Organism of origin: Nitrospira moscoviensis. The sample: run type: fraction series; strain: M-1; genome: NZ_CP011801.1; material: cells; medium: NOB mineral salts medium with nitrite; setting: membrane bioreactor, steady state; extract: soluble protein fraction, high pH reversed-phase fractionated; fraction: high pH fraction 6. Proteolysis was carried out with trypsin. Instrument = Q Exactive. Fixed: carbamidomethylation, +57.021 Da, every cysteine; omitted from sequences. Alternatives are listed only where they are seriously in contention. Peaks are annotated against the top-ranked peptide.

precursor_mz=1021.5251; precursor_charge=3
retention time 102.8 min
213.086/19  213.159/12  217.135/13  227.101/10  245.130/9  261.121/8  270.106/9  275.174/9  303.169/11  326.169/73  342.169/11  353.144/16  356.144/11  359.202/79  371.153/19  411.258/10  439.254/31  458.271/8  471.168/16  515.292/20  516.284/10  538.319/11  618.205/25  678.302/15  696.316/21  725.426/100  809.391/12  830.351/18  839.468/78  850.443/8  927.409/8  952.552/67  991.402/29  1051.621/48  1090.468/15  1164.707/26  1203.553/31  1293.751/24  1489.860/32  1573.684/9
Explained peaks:
m/z 359.202: y3 +PSR
m/z 458.271: y4 +V
m/z 515.292: y5 +G
m/z 725.426: y7 +PL
m/z 839.468: y8 +N
m/z 952.552: y9 +L
m/z 1051.621: y10 +V
m/z 1164.707: y11 +I
m/z 1293.751: y12 +E
m/z 1489.860: y14 +PV
m/z 213.159: b2 +VL
m/z 439.254: b4 +PE
m/z 830.351: b7 +EDM(ox)
m/z 927.409: b8 +P
m/z 1090.468: b9 +Y
m/z 1203.553: b10 +L
m/z 1573.684: b14
m/z 342.169: y3-NH3
m/z 411.258: a4
m/z 213.086: internal PD
m/z 227.101: internal PE
m/z 261.121: internal PY
m/z 270.106: internal PDG
m/z 326.169: internal LPD
m/z 356.144: internal PEE
m/z 371.153: internal PDGT
m/z 471.168: internal PEED
m/z 538.319: internal PVEIV
m/z 618.205: internal PEEDM(ox)
First choice: VLPEEDM(ox)PYLPDGTPVEIVLNPLGVPSR - high, 99%
Modified residues: oxidation on M7; Molecular formula: C138H220N32O44S; Theoretical neutral mass: 3061.5682 Da; Backbone bonds with an ion: 16 of 27; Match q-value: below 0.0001; From protein: DNA-directed RNA polymerase subunit beta (rpoB, A0A0K2GAJ6); Position in protein: 1107-1134; Neutral mass: 3061.553 Da; Order not fixed by the main ion series: V1-L2, P3-E4, E5-M7, P11-T14, P15-V16, P22-L23, P26-R28